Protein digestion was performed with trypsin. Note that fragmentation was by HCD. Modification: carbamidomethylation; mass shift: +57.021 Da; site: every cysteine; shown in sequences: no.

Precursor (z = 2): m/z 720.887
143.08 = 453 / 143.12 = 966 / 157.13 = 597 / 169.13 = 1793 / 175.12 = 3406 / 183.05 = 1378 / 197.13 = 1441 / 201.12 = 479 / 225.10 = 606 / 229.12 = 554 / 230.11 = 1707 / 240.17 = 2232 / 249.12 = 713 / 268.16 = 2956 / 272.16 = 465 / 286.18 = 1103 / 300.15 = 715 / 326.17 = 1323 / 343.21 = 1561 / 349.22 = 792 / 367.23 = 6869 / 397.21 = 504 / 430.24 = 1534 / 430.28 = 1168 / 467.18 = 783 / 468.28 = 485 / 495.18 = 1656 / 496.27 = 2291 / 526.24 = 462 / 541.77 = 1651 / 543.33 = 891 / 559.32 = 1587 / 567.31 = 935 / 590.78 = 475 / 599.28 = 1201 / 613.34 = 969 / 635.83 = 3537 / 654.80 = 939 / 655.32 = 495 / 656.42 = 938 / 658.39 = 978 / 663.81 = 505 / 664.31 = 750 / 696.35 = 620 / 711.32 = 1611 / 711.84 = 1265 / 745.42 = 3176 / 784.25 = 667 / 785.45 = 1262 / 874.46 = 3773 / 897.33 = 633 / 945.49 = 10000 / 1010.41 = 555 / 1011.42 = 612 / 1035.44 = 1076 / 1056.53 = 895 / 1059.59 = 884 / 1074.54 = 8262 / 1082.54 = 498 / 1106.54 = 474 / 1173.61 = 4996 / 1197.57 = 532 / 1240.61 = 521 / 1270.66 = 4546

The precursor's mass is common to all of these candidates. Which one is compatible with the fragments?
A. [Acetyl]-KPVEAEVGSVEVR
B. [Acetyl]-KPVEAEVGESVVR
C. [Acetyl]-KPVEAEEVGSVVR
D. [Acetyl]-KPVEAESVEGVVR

Option D. Matched ions (b and y): 13 for A, 13 for B, 13 for C and 15 for D.

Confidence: high
Runners-up: K[Acetyl]PVEAESVEGVVR - very low
Assignments for the leading candidate: 175.12 is y1+, 430.28 is y4+, 559.32 is y5+, 745.42 is y7+, 874.46 is y8+, 945.49 is y9+, 1074.54 is y10+, 1173.61 is y11+, 1270.66 is y12+, 635.83 is y12++, 268.16 is b2+, 367.23 is b3+, 496.27 is b4+, 567.31 is b5+, 696.35 is b6+, 1056.53 is y10-H2O+, 349.22 is b3-H2O+, 143.12 is a1+, 240.17 is a2+, 468.28 is a4+, 169.13 is int(PV-CO), 197.13 is int(PV), 201.12 is int(VE-CO), 229.12 is int(VE), 300.15 is int(VEA), 326.17 is int(PVE), 397.21 is int(PVEA)